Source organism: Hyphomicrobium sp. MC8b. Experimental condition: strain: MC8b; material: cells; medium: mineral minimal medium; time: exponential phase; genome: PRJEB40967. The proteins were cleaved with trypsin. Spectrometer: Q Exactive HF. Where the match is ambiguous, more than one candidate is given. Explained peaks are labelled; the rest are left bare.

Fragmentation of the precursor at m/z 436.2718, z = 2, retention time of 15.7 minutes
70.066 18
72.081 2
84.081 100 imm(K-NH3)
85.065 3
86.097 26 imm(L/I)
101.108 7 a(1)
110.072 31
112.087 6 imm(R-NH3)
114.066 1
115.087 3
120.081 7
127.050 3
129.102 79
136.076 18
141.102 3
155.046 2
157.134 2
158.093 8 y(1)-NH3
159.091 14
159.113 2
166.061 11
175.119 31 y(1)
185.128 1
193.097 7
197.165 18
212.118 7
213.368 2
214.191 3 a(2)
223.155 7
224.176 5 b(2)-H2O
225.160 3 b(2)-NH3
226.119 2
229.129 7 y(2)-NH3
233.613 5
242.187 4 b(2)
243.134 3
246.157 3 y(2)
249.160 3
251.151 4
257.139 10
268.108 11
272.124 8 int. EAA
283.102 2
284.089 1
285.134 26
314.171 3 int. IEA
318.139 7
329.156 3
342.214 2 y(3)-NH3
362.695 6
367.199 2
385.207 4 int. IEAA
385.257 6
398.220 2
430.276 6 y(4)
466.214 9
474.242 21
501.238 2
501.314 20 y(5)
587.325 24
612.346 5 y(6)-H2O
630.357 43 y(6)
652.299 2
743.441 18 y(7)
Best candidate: KIEAALAR, near certain, 99%
Formula: C38H70N12O11 | Calculated mass: 870.5287 Da | Error: +0.4 ppm | Cleavages seen: 6 of 7 | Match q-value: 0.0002 | Residues whose order the peaks leave open: A5-L6